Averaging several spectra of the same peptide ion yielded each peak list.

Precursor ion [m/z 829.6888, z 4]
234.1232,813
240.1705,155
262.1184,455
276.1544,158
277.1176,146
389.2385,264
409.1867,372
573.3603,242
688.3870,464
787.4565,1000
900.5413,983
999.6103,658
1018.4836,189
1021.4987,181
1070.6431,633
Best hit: NFFELEGIAIPHGTSAYMGPIAVLVDAIIEK [fairly high]
PTMs: none; Calculated monoisotopic mass: 3314.7261 Da; Bond coverage: 12 of 30; Protein match: PTS system galactitol-specific EIIC component (gatC, P69831); Residues: 170-200; Organism: Escherichia coli
Fragment assignments: 787.4565 y7+; 900.5413 y8+; 234.1232 a2+; 999.6103 y9+; 1070.6431 y10+; 688.3870 y6+; 262.1184 b2+; 409.1867 b3+; 389.2385 y3+; 573.3603 y5+; 1018.4836 b19++; 1021.4987 b9+; 276.1544 y2+; 277.1176 int(FE)

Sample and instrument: The specimen is from Escherichia coli. The peptide ions were fragmented by HCD.